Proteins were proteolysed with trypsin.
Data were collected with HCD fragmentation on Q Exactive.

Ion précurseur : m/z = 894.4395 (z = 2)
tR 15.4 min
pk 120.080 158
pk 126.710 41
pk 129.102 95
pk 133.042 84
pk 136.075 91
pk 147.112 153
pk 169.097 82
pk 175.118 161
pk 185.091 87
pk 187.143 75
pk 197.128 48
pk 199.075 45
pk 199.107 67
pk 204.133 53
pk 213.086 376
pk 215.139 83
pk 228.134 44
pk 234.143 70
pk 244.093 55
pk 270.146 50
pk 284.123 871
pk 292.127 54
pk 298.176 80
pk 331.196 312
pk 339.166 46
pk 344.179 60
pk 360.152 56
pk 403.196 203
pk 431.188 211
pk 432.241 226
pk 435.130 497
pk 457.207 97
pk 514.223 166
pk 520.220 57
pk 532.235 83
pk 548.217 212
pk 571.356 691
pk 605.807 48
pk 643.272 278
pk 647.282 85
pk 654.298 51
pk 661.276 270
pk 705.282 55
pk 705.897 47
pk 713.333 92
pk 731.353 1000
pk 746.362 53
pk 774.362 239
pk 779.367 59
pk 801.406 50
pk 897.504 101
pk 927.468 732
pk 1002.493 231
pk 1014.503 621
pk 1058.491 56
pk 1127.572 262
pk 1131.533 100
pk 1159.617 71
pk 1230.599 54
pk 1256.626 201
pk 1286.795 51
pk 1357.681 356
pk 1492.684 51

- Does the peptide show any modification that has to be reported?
  No modifications to list.

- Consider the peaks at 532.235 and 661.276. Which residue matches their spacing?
  Observed 129.041, residue mass 129.043, matched to glutamate (E).

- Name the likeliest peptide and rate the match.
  {"DPAFTELSPVPSDTPSK": "99%"}

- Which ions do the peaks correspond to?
  F immonium	120.08
y1-H2O	129.10
y1	147.11
internal PA	169.10
a2	185.09
internal PV	197.13
internal TP	199.11
b2	213.09
y2	234.14
b3	284.12
internal LSP	298.18
y3	331.20
internal TEL	344.18
a4	403.20
b4	431.19
y4	432.24
b5-H2O	514.22
b5	532.24
b6-H2O	643.27
b6	661.28
y7-H2O	713.33
y7	731.35
a7	746.36
b7	774.36
y9	927.47
y10	1014.50
y11	1127.57
y12	1256.63
y13	1357.68

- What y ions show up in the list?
  y1, y2, y3, y4, y7, y9, y10, y11, y12 and y13.